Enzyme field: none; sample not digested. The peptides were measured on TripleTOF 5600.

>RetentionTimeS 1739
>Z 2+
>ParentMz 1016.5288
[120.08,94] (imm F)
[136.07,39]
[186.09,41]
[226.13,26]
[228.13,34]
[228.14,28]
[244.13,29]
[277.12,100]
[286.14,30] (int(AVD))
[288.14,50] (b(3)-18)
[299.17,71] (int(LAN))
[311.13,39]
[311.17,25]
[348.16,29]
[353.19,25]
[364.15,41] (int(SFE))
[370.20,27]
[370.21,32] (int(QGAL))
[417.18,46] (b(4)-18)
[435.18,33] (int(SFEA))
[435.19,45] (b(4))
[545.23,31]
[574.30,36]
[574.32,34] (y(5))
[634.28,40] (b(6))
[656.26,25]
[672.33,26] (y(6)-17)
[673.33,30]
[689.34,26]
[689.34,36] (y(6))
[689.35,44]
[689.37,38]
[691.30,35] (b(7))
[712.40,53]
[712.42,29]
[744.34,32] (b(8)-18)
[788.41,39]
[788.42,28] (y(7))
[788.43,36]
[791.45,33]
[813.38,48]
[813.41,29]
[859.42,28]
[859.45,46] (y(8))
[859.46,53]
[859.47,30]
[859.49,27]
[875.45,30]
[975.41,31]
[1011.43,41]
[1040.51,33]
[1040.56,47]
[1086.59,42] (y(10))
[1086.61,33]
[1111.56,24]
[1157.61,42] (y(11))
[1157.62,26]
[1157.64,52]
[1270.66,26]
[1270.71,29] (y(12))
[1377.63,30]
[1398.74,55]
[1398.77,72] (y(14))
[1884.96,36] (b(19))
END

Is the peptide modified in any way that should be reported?
No, there is none to report.

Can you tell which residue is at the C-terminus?
That is glutamate (E).

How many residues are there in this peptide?
Its length is 20 residues.

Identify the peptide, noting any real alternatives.
ASFEAQGALANIAVDKANLE, 0.99

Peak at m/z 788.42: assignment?
That peak, m/z 788.42, is y(7): the last 7 residues (VDKANLE), charge 1+.

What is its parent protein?
HLA class II histocompatibility antigen, DR alpha chain (HLA-DRA, P01903), residues 77 to 96.

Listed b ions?
b4, b6, b7 and b19.

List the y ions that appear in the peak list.
y5, y6, y7, y8, y10, y11, y12 and y14.